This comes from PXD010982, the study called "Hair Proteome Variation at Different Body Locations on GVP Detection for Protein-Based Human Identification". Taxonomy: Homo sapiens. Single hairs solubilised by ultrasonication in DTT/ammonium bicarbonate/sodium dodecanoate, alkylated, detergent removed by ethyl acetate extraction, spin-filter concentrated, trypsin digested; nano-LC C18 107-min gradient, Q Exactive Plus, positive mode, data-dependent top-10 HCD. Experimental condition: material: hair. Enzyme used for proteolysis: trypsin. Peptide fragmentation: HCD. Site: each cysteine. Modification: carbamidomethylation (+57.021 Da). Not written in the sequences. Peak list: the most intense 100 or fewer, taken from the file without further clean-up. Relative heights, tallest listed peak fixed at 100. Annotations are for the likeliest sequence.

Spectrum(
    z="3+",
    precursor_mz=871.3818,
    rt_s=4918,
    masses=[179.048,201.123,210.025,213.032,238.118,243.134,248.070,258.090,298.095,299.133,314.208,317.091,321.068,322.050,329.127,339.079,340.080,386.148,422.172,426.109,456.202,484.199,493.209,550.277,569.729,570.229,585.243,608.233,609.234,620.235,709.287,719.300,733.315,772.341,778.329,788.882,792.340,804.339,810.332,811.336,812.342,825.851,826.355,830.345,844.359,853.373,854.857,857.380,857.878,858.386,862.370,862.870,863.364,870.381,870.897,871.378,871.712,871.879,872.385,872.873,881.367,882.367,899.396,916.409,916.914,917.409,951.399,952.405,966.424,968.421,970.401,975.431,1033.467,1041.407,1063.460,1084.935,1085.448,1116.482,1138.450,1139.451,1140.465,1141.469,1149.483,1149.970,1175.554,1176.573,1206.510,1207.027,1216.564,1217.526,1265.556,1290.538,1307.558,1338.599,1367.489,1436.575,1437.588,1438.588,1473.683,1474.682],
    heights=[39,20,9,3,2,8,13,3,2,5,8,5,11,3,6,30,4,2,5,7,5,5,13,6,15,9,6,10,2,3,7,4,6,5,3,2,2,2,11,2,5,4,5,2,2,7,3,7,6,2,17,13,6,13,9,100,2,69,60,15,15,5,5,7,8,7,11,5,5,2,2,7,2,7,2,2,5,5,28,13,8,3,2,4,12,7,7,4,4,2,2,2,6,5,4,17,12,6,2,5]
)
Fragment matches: y3 +CDK at 422.172, y4 +A at 493.209, y5 +N[Deamidated] at 608.233, y6 +T at 709.287, y7 +T at 810.332, y8 +A at 881.367, y9 +C at 1041.407, y10 +P at 1138.450, y10^2 at 569.729, y13 +PSN at 1436.575, y19^2 at 1084.935, y20^2 +E at 1149.483, y21^3 +L at 804.339, b2 +SL at 201.123, b3 +L at 314.208, b10 at 1175.554, b13 +PSN at 1473.683, b15-NH3^2 at 857.380, PSN internal at 299.133, PCA internal at 329.127, y10^2 13C at 570.229, y5 13C at 609.234, y7 13C at 811.336, b15-NH3^2 13C at 857.878, b15-NH3^2 13C2 at 858.386, y8 13C at 882.367, y10 13C at 1139.451, y13 13C at 1437.588, y13 13C2 at 1438.588, b13 13C at 1474.682
Candidate: SLLESEDCKLPSNPCATTN[Deamidated]ACDK isolated at M+1 - favoured, 75%; alternatively SLLESEDCKLPSN[Deamidated]PCATTN[Deamidated]ACDK - outside chance, 10%; alternatively other - outside chance, 15%
From protein: Keratin, type I cuticular Ha3-I (KRT33A, O76009) | Location: 358-380 | Species: Homo sapiens